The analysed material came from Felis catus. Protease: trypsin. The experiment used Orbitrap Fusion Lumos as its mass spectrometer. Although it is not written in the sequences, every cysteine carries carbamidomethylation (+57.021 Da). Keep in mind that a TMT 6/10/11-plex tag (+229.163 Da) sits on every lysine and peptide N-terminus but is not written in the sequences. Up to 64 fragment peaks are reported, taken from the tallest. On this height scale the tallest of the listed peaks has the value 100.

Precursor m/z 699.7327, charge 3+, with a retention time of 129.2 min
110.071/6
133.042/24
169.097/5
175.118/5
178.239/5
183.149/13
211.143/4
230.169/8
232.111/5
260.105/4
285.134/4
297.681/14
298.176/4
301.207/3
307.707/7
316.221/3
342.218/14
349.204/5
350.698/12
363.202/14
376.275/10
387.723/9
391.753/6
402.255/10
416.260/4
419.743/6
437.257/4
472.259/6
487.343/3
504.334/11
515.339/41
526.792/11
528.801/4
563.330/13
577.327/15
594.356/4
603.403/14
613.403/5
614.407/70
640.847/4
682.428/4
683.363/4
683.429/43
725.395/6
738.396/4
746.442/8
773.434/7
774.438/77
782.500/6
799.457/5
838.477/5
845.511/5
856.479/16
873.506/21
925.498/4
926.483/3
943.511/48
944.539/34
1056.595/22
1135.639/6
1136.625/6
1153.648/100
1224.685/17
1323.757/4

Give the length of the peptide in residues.
A total of 17 residues.

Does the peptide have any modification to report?
No, nothing to report.

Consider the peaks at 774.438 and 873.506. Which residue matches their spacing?
The two peaks differ by 99.068; this matches valine (V), residue mass 99.068.

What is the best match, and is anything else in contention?
ATLVCVAPLSGVHFQLR
P(correct): 0.99
Could also be: nothing close

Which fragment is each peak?
110.071 [Imm-H] | 133.042 [Imm-C(cam)] | 169.097 [internal AP] | 175.118 [y1] | 183.149 [internal PL-CO] | 211.143 [internal PL] | 230.169 [whole tag] | 232.111 [internal VC-CO] | 260.105 [internal VC] | 285.134 [internal HF] | 298.176 [internal PLS] | 301.207 [b1] | 350.698 [y5^2] | 402.255 [b2] | 416.260 [y3] | 472.259 [y8^2] | 487.343 [a3] | 515.339 [b3] | 528.801 [y9^2] | 563.330 [y4] | 577.327 [y10^2] | 614.407 [b4] | 683.363 [y5-NH3] | 746.442 [a5] | 774.438 [b5] | 799.457 [y6] | 845.511 [a6] | 856.479 [y7] | 873.506 [b6] | 925.498 [y8-H2O] | 926.483 [y8-NH3] | 943.511 [y8] | 944.539 [b7] | 1056.595 [y9] | 1135.639 [y10-H2O] | 1136.625 [y10-NH3] | 1153.648 [y10] | 1224.685 [y11] | 1323.757 [y12]

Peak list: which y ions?
y1, y3, y4, y5, y6, y7, y8, y9, y10, y11 and y12.

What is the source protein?
Ig-like domain-containing protein (A1BG, A0ABI8APP3), residues 232 to 248.

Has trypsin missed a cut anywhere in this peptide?
No missed sites.

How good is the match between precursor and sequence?
Theoretical m/z 699.7329; mass error -0.2 ppm.